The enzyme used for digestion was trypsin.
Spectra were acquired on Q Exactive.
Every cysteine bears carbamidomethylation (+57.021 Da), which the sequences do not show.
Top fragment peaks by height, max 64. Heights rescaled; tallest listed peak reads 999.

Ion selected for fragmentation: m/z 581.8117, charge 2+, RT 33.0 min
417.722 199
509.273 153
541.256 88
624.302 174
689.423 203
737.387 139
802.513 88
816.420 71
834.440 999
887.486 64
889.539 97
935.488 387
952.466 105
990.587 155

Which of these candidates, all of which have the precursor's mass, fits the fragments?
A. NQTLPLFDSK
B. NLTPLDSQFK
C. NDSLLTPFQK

NLTPLDSQFK, labeled B. Compare the matched b and y ions: 0 for A, 6 for B and 0 for C.

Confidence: firm
Fragment annotation: 509.273 (y_4), 624.302 (y_5), 737.387 (y_6), 834.440 (y_7), 417.722 (y_7++), 935.488 (y_8)